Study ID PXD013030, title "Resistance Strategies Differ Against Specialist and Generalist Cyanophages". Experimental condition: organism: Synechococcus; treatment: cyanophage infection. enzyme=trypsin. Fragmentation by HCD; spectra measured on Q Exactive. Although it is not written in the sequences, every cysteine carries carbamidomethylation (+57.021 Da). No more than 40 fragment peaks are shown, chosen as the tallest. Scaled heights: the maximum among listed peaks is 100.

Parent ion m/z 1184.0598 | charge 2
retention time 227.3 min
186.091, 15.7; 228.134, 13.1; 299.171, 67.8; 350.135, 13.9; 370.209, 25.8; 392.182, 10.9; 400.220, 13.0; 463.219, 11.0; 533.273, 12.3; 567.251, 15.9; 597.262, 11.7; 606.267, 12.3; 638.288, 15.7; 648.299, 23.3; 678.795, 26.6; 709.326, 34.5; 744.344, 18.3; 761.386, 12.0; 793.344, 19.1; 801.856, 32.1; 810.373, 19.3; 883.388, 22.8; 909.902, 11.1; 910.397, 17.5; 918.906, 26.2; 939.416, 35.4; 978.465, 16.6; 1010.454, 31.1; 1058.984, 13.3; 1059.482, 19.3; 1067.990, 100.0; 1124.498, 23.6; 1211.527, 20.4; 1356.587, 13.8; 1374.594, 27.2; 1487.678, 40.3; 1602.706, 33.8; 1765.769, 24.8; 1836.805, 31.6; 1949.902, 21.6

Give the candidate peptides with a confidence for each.
HGLSGDAATEANSYIDYAINALT (almost certain)

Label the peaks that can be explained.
[(228.134, "int IN"), (299.171, "int AIN"), (350.135, "int DYA"), (370.209, "int AINA"), (392.182, "int YID"), (400.220, "y4-H2O"), (463.219, "int IDYA"), (567.251, "b6"), (597.262, "b13-H2O^2"), (606.267, "b13^2"), (638.288, "b7"), (678.795, "b14-H2O^2"), (709.326, "b8"), (744.344, "b15^2"), (793.344, "b16-NH3^2"), (801.856, "b16^2"), (810.373, "b9"), (883.388, "b17^2"), (909.902, "b18-H2O^2"), (910.397, "b18-NH3^2"), (918.906, "b18^2"), (939.416, "b10"), (1010.454, "b11"), (1058.984, "b21-H2O^2"), (1059.482, "b21-NH3^2"), (1067.990, "b21^2"), (1124.498, "b12"), (1211.527, "b13"), (1356.587, "b14-H2O"), (1374.594, "b14"), (1487.678, "b15"), (1602.706, "b16"), (1765.769, "b17"), (1836.805, "b18"), (1949.902, "b19")]

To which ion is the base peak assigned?
m/z 1067.990 is due to b21^2, that is, the first 21 residues (HGLSGDAATEANSYIDYAINA), charge 2+.

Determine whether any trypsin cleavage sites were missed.
None were missed.

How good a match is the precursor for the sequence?
Against the calculated m/z of 1184.0586, the error is +1.0 ppm.

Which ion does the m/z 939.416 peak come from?
m/z 939.416 = b10; the first 10 residues (HGLSGDAATE), charge 1+.